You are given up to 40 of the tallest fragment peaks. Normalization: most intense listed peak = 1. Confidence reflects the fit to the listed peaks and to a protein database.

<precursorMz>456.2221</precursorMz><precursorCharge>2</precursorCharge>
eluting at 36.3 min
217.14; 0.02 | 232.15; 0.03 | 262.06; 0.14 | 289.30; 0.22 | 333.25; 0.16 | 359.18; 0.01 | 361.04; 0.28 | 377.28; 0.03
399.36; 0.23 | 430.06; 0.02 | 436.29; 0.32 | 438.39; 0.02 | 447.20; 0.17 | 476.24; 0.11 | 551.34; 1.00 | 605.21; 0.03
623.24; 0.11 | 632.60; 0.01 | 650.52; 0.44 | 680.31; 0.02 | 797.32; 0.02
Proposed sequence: GGFVDFGGR
ID confidence: high, 99%
Chemical formula: C41H58N12O12
Precursor mass error: -0.1 ppm
Cleavages seen: 6 of 8
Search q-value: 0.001
Neutral mass: 910.430 Da
Labelled peaks:
217.14; 0.02 (?) | 232.15; 0.03 (y2) | 262.06; 0.14 (b3) | 289.30; 0.22 (y3) | 333.25; 0.16 (a4) | 359.18; 0.01 (?) | 361.04; 0.28 (b4) | 377.28; 0.03 (?)
399.36; 0.23 (y7^2) | 430.06; 0.02 (?) | 436.29; 0.32 (y4) | 438.39; 0.02 (?) | 447.20; 0.17 (prec-18^2) | 476.24; 0.11 (b5) | 551.34; 1.00 (y5) | 605.21; 0.03 (b6-18)
623.24; 0.11 (b6) | 632.60; 0.01 (?) | 650.52; 0.44 (y6) | 680.31; 0.02 (b7) | 797.32; 0.02 (?)

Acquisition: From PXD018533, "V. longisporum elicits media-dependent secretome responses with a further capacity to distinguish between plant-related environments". This sample is of Verticillium longisporum origin. Supernatant proteins precipitated with TCA/acetone, separated by 12% SDS-PAGE, lanes cut into ten slices, in-gel trypsin digestion; C18 PepMap nano-LC with LTQ Velos Pro MS/MS; Proteome Discoverer Sequest/Mascot search, spectral counting. Sample details: strain: Vl43; material: culture supernatant (exoproteome); medium: simulated xylem medium; time: 4 days in test medium after 4 days pre-culture. Peptides were produced with trypsin as the protease. Fragmentation was carried out by CID, with LTQ Orbitrap Velos as the instrument. Fragments were measured at unit resolution, so match them within 0.5 m/z.